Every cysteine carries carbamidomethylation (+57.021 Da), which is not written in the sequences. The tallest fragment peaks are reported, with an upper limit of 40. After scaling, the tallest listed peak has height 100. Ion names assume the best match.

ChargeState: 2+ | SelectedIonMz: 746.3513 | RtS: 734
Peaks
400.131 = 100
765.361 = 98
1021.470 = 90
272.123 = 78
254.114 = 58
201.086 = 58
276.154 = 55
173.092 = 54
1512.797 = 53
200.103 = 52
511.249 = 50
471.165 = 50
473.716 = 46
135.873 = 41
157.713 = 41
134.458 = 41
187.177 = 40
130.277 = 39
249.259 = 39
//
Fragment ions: 173.092 -> a2, 200.103 -> int(AQ), 201.086 -> b2, 254.114 -> b3-18, 272.123 -> b3, 276.154 -> y2, 765.361 -> y7, 1021.470 -> y9
Candidates:
* EAAAQQQESATTQ[Deamidated]K: 70%
* something else: 30%
Precursor neutral mass: 1490.688 Da

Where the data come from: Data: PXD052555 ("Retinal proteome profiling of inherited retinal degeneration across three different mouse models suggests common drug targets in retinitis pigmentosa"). Organism of origin: Mus musculus. Experimental condition: material: retina; genotype: wild type; health: healthy; time: postnatal day 38; setting: dark rearing to postnatal day 28, then cyclic light rearing for 9 days; sex: male. enzyme=trypsin. Acquired on Q Exactive with HCD.